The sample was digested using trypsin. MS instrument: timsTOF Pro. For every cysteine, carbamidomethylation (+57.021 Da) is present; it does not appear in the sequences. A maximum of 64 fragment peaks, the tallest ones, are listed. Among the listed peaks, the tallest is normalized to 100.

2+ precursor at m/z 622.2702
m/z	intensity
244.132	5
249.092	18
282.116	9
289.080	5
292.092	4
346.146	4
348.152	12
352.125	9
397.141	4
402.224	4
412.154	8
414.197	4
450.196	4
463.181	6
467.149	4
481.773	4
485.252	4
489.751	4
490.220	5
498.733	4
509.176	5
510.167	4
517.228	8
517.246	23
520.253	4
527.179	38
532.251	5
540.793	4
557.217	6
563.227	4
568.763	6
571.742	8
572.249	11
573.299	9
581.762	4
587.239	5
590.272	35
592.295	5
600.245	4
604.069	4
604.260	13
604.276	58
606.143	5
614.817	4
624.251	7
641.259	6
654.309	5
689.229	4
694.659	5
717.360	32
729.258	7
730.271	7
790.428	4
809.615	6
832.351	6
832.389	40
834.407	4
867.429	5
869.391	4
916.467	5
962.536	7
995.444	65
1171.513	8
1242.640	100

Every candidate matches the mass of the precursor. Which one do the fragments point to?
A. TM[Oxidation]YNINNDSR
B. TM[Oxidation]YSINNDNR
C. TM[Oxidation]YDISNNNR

Selected: C, TM[Oxidation]YDISNNNR.

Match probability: 99%
Assigned peaks: {"517.246": "y4", "604.276": "y5", "717.360": "y6", "832.389": "y7", "995.444": "y8", "571.742": "y9^2", "249.092": "b2", "412.154": "b3", "527.179": "b4", "563.227": "y9-NH3^2", "348.152": "b3-CH4SO", "463.181": "b4-CH4SO", "509.176": "b4-H2O", "590.272": "precursor-CH4SO^2", "572.249": "y9^2+i"}